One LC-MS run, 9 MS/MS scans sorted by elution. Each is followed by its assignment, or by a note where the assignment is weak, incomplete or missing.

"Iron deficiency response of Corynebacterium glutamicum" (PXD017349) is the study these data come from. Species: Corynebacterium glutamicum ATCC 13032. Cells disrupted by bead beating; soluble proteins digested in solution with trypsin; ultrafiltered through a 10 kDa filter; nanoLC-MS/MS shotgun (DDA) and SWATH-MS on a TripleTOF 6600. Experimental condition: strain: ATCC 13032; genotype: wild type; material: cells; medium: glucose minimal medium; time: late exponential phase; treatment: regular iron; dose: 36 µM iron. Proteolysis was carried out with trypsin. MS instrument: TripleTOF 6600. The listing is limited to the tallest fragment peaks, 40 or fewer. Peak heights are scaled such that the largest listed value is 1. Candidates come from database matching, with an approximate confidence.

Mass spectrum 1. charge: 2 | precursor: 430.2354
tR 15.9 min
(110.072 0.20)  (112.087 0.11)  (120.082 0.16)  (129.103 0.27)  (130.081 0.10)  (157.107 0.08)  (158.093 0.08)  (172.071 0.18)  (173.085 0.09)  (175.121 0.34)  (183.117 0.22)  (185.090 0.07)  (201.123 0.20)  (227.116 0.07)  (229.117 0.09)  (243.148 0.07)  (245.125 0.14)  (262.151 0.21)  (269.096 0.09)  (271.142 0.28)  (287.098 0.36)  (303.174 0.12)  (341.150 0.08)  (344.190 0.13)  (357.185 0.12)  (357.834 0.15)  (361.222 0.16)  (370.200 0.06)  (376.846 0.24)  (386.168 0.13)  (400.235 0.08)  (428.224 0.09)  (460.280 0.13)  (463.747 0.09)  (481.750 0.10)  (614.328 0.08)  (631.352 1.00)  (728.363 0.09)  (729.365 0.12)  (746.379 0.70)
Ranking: {"IDGNVVSR": "very strong, 99%"}
Identified fragments:
112.087: immonium R-17
157.107: y1-18
158.093: y1-17
172.071: int. GN
175.121: y1
201.123: a2
229.117: b2
245.125: y2-17
262.151: y2
271.142: int. GNV
287.098: int. DGN
344.190: y3-17
361.222: y3
386.168: int. DGNV
460.280: y4
614.328: y6-17
631.352: y6
728.363: y7-18
729.365: y7-17
746.379: y7

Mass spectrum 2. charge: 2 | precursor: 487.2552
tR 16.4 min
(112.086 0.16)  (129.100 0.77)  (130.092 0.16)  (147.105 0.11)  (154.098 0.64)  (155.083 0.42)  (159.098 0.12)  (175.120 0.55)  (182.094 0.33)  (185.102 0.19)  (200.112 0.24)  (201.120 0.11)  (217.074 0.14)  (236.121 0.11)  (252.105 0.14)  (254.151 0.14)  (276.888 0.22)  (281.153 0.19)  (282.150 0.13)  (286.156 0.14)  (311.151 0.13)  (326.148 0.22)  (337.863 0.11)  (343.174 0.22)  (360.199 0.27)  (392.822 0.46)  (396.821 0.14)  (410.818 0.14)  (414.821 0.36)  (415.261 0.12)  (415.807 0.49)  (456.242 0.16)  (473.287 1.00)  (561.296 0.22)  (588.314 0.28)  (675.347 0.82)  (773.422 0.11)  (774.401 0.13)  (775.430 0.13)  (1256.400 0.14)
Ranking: {"QAVSDLGQR": "very strong, 99%"}
Identified fragments:
112.086: immonium R-17
175.120: y1
182.094: b2-18
282.150: b3-17
286.156: y2-17
343.174: y3-17
360.199: y3
473.287: y4
588.314: y5
675.347: y6
774.401: y7

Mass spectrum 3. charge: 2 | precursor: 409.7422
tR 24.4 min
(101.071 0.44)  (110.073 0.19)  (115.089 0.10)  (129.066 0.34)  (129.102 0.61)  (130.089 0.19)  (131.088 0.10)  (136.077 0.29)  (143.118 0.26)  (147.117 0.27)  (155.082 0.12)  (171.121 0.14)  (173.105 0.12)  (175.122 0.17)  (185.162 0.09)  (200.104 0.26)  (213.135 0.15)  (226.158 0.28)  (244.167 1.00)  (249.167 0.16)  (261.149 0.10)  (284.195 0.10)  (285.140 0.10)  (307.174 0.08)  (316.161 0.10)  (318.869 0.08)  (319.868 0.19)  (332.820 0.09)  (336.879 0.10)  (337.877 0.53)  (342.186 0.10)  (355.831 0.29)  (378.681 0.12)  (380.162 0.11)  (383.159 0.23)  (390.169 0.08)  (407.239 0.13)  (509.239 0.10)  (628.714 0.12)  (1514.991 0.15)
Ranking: {"GAAVIYPK": "strong, 90%"}
Identified fragments:
101.071: a2
129.066: b2
129.102: y1-18
136.077: immonium Y
200.104: b3
244.167: y2
284.195: int. AVI

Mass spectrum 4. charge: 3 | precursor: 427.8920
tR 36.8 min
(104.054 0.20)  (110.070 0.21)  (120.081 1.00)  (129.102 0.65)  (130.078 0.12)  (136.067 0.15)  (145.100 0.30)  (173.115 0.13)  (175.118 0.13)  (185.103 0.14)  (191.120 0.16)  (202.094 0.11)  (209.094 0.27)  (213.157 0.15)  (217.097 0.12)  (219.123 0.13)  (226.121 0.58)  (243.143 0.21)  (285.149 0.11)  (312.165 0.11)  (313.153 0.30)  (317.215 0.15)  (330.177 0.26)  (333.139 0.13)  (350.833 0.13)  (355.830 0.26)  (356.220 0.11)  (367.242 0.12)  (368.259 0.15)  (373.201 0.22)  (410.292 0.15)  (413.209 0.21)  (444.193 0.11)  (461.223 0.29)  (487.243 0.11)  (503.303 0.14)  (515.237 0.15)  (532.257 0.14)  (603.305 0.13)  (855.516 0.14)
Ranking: {"KSNMATAFNKLG": "strong, 90%"}
Identified fragments:
104.054: immonium M
120.081: immonium F
312.165: b3-18
313.153: b3-17
317.215: y3
330.177: b3
444.193: b4-17
461.223: b4
515.237: b5-17
532.257: b5

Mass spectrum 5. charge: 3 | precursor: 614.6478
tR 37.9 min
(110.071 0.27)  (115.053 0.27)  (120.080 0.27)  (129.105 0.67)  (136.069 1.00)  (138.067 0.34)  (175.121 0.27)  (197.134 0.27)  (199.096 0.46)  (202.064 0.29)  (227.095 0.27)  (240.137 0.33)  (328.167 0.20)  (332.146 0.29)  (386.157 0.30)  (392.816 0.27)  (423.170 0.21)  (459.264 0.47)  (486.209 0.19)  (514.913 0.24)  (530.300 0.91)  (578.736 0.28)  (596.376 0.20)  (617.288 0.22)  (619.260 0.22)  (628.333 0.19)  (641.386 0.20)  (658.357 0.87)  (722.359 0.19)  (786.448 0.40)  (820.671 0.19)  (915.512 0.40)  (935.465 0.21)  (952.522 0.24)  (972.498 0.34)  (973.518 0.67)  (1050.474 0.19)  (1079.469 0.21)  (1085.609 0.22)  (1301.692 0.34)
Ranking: {"SNPELSELGEKQAAAAAR": "strong, 90%"}
Identified fragments:
175.121: y1
459.264: y5
530.300: y6
658.357: y7
786.448: y8
915.512: y9
1085.609: y11
1301.692: y13

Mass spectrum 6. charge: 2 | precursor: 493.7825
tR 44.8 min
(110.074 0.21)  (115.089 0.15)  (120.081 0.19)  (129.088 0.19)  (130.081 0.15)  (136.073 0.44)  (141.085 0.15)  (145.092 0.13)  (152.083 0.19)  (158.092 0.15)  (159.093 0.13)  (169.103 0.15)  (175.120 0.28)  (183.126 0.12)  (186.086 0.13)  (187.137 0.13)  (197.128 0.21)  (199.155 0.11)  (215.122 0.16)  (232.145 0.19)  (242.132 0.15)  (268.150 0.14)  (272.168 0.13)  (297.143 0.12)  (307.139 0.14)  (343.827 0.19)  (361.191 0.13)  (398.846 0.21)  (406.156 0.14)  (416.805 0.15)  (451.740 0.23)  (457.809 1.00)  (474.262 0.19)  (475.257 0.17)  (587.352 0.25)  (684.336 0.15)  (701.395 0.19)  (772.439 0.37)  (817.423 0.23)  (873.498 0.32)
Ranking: {"LTANILEGR": "very strong, 99%"}
Identified fragments:
158.092: y1-17
175.120: y1
197.128: b2-18
232.145: y2
474.262: y4
587.352: y5
701.395: y6
772.439: y7

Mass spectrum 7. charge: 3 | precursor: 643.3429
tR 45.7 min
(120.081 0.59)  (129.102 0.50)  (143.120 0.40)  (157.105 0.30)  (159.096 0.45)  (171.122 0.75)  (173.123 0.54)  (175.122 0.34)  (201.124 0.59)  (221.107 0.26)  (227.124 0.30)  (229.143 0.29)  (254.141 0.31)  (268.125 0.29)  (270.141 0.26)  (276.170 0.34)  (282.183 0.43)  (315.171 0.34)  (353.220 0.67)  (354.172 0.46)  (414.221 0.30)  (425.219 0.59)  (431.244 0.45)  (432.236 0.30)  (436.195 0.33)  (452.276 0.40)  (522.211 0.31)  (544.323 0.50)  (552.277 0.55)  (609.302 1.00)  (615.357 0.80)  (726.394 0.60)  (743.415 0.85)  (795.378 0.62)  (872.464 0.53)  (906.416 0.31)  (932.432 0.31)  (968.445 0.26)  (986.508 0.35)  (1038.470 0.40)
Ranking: {"VAVTVVGTTNNEQAINAAR": "strong, 90%"}
Identified fragments:
143.120: a2
175.122: y1
353.220: b4-18
431.244: y4
544.323: y5
615.357: y6
726.394: y7-17
743.415: y7
872.464: y8
986.508: y9

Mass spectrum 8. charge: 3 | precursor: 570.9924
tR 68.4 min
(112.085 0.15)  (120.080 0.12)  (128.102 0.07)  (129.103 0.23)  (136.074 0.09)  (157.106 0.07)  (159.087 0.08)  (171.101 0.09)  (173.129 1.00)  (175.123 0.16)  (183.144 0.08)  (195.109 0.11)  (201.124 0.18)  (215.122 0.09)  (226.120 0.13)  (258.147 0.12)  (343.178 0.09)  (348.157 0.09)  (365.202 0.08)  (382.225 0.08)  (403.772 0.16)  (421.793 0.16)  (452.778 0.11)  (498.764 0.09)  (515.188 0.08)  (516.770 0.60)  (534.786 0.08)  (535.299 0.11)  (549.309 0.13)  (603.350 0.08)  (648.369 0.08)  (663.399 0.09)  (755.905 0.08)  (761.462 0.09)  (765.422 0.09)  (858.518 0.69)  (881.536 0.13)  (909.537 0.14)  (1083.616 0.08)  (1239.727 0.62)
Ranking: {"SLGVDPQRPIVAFVGR": "strong, 90%"}
Identified fragments:
120.080: immonium F
173.129: a2
201.124: b2
226.120: int. PQ
258.147: b3
549.309: y5
761.462: y7
858.518: y8
1239.727: y11

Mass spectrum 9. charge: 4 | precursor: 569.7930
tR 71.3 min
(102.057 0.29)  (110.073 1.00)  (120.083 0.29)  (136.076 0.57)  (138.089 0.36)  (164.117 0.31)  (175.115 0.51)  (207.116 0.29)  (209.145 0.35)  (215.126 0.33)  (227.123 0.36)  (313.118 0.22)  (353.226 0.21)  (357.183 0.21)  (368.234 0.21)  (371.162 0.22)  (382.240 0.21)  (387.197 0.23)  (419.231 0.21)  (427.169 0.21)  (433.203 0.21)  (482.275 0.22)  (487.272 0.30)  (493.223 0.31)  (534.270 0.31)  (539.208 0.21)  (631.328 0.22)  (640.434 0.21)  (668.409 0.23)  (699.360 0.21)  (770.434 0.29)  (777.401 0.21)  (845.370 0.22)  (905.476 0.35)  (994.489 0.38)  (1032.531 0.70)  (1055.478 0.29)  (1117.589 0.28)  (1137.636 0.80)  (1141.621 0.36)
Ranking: {"HVGGRLPSMPHIEMTVDMLR": "weak, 60%"}
Identified fragments:
110.073: immonium H
534.270: y4
994.489: y8
1032.531: b10